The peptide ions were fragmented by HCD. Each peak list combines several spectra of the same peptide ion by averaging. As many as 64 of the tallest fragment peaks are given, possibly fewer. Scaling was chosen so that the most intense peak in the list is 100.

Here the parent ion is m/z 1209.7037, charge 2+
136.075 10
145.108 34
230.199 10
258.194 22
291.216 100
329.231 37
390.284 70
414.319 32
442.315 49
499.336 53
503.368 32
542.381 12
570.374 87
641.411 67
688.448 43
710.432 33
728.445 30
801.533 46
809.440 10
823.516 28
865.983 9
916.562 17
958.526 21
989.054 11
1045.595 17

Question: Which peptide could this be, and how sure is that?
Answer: [iTRAQ4plex]-IAIGAASIMEK[iTRAQ4plex]EDIGQIVK[iTRAQ4plex]
Confidence in the match: 99%

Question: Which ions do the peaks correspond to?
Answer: 145.108 intact tag | 230.199 a1 | 258.194 b1 | 291.216 y1 | 329.231 b2 | 390.284 y2 | 414.319 a3 | 442.315 b3 | 499.336 b4 | 503.368 y3 | 542.381 a5 | 570.374 b5 | 641.411 b6 | 688.448 y5 | 710.432 b7-H2O | 728.445 b7 | 801.533 y6 | 809.440 b13^2+ | 823.516 b8-H2O | 865.983 b14^2+ | 916.562 y7 | 958.526 b16^2+ | 989.054 y16^2+ | 1045.595 y8